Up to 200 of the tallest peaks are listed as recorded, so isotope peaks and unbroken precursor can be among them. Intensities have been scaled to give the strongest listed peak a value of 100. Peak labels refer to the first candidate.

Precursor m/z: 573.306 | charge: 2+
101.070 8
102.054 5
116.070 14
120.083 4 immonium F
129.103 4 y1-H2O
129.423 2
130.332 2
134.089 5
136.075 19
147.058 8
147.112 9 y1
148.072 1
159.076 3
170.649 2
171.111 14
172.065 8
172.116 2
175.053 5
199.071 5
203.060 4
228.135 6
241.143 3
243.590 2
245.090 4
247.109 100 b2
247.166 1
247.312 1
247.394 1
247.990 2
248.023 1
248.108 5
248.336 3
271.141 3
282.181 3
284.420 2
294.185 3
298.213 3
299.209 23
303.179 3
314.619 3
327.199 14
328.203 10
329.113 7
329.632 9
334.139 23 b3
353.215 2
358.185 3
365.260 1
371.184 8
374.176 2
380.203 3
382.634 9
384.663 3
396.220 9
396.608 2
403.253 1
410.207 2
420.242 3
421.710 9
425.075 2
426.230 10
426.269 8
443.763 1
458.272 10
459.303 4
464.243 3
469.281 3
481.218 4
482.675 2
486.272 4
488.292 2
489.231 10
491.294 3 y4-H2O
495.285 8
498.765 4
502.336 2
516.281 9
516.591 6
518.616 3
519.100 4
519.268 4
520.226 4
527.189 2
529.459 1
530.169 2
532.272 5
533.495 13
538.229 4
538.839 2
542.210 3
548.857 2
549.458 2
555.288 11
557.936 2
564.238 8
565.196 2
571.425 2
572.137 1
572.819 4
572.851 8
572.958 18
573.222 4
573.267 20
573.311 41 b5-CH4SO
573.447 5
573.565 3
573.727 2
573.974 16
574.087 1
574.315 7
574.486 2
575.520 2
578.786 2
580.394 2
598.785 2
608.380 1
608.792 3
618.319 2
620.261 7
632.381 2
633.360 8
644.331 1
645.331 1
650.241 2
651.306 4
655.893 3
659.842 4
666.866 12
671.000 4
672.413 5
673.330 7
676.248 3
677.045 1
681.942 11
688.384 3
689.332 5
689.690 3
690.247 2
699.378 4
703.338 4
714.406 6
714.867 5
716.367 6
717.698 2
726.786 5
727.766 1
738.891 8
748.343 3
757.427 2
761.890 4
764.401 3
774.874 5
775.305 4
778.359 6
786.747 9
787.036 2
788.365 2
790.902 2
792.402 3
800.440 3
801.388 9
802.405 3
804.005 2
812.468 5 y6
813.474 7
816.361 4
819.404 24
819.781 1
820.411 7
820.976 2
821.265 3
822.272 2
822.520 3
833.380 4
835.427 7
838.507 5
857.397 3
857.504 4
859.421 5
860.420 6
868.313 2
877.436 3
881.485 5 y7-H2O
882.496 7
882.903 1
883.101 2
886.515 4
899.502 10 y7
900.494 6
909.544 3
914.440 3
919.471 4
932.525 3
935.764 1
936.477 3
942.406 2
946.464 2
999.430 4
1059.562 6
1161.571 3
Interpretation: M[Oxidation]VSFRSKFK
Conf.: 0.85
Bonds covered: 3 of 8 | Organism: Homo sapiens | Precursor neutral mass: 1144.597 Da

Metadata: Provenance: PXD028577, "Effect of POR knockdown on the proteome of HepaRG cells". This one is from Homo sapiens. The proteins underwent trypsin digestion. What were the spectra measured on? 6550 iFunnel Q-TOF LC/MS.